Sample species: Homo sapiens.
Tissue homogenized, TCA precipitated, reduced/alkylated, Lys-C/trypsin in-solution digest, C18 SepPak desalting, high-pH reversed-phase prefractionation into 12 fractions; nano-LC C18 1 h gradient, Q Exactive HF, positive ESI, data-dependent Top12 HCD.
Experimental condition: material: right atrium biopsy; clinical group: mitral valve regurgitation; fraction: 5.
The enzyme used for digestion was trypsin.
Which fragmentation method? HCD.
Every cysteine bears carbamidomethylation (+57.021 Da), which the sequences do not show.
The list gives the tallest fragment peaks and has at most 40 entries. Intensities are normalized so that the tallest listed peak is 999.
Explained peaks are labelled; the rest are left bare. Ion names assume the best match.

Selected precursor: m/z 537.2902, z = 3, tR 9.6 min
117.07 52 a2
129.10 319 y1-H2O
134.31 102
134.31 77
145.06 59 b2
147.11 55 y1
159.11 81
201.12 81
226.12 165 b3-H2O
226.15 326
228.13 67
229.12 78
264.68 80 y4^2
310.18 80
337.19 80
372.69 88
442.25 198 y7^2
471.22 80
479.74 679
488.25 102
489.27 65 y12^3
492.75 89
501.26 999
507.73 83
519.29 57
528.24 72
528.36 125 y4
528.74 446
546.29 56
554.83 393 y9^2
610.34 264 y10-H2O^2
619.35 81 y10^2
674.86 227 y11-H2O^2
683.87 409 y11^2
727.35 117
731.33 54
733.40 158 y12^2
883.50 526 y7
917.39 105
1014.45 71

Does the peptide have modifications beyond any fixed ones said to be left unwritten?
No, none.

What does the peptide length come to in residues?
The peptide has 14 residues.

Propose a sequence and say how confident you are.
GSVEEPKPEEPKRK, confident